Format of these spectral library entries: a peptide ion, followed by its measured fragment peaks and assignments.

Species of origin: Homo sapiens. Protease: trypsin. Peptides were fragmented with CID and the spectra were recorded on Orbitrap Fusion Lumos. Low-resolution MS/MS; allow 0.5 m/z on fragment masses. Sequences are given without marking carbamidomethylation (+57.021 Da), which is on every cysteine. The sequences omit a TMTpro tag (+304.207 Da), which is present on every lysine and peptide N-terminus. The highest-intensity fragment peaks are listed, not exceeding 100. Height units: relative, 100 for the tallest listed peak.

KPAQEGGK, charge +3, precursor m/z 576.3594
<pre>
- [230.21:2.4]
- [233.16:1.7]
- [305.24:2.0]
- [355.21:5.0]
- [355.77:1.8]
- [368.66:1.6]
- [369.30:39.0] b1^2+
- [369.86:6.5]
- [388.27:1.7]
- [402.85:1.6]
- [404.78:1.6]
- [451.29:3.7] y1
- [453.34:8.3] b3^2+
- [453.88:1.7]
- [461.86:2.7]
- [462.34:2.2]
- [495.78:8.9] y7^2+
- [496.37:4.0]
- [503.81:1.4]
- [508.38:8.6] y2
- [512.25:1.9]
- [512.56:1.3]
- [517.45:19.6] b4^2+
- [522.84:1.6]
- [525.81:1.2]
- [526.48:39.3]
- [544.34:1.2]
- [550.35:1.1]
- [555.50:2.0]
- [564.32:1.3]
- [565.38:12.7] y3
- [566.37:2.6] y3 isotope
- [567.42:2.5]
- [567.90:2.4]
- [570.46:10.1] precursor-H2O^3+
- [570.90:8.0]
- [579.38:1.2]
- [580.43:2.5]
- [581.85:3.1] b5^2+
- [582.48:3.8]
- [610.35:6.3] b6^2+
- [610.95:3.5]
- [638.88:2.0]
- [639.35:1.4]
- [647.99:3.0]
- [648.54:1.2]
- [676.45:19.9] y4-H2O
- [677.21:2.8]
- [677.59:3.9]
- [694.42:8.3] y4
- [695.36:2.6] y4 isotope
- [712.06:4.7]
- [712.49:1.8]
- [737.56:14.2] b1
- [738.47:3.0] b1 isotope
- [747.95:8.5]
- [748.50:7.6]
- [748.94:1.8]
- [749.47:11.8]
- [750.01:8.0]
- [774.94:4.3]
- [775.48:5.4]
- [775.96:1.8]
- [776.45:3.1]
- [776.99:2.6]
- [777.42:2.4]
- [777.85:2.1]
- [778.27:2.4]
- [782.90:1.5]
- [783.42:28.5]
- [783.95:100.0]
- [784.46:69.1]
- [784.95:28.7]
- [785.44:63.2]
- [785.94:49.2]
- [786.42:65.8]
- [787.02:55.9]
- [787.75:3.7]
- [790.95:1.3]
- [797.94:3.2]
- [798.51:5.8]
- [799.06:2.4]
- [799.46:2.1]
- [799.90:3.5]
- [800.47:3.1]
- [800.95:1.7]
- [805.37:3.0]
- [806.32:1.2]
- [822.55:2.7] y5
- [823.44:1.6] y5 isotope
- [830.49:1.2]
- [893.52:1.1] y6
- [990.56:24.8] y7
- [991.53:13.2] y7 isotope
- [992.51:2.6]
- [996.50:1.4]
- [997.61:1.2]
- [1406.75:2.7]
- [1407.86:2.1]
- [1412.86:1.6]
</pre>
Estimated confidence: confident